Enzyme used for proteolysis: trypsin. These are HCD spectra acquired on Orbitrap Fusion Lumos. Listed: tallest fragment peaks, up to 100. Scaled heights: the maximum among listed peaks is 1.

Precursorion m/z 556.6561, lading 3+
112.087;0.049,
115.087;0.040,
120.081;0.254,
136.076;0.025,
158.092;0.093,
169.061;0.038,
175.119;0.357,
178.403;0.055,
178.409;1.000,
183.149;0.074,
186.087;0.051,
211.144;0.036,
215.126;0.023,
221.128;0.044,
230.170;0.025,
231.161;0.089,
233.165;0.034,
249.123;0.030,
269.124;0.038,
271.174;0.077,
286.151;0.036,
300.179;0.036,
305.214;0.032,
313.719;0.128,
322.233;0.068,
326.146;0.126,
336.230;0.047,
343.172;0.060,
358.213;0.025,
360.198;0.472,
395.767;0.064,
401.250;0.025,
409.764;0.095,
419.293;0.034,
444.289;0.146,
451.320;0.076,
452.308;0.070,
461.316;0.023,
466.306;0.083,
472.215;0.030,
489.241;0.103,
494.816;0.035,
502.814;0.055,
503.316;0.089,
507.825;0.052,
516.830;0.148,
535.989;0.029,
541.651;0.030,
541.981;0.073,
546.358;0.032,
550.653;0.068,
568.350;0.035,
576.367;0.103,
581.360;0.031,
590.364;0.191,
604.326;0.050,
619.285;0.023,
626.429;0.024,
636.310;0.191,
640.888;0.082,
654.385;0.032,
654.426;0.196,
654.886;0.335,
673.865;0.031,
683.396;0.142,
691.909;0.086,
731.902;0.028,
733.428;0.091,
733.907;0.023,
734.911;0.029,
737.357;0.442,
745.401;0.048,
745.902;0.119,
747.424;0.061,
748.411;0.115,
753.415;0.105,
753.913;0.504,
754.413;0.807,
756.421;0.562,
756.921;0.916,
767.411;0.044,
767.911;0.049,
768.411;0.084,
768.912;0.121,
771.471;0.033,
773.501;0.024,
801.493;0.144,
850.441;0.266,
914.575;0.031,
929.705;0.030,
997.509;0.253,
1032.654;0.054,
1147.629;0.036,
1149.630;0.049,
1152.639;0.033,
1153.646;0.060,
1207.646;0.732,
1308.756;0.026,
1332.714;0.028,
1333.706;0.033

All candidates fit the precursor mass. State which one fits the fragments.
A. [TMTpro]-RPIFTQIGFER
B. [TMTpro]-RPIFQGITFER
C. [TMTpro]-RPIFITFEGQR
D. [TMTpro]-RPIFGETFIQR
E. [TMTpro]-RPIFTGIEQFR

C

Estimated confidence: 99%
Fragment assignments: y10 at 1207.65, y3 at 360.20, y6 at 737.36, y1 at 175.12, b8^2+ at 654.89, y7 at 850.44, imm F at 120.08, y8 at 997.51, b3-17 at 654.43, y5 at 636.31, b7^2+ at 590.36, b6^2+ at 516.83, b4-17 at 801.49, b9^2+ at 683.40, y4 at 489.24, b4^2+ at 409.76, y1-17 at 158.09, b1^2+ at 231.16, b5^2+ at 466.31, b2-17^2+ at 271.17, int. PI-28 at 183.15, precursor-18^3+ at 550.65, b10^2+ at 747.42, y3-17 at 343.17, b6 at 1032.65, b6-18^2+ at 507.83, int. GQ at 186.09, y10^2+ at 604.33, imm R-17 at 112.09, b3^2+ at 336.23, int. TF-28 at 221.13, int. PI at 211.14, y2-17 at 286.15, intact tag at 305.21, b5-17 at 914.58, b7-18^2+ at 581.36, int. TF at 249.12, y4-17 at 472.22, b8 at 1308.76, b4-17^2+ at 401.25, int. PIF at 358.21, b1 at 461.32, y5-17 at 619.29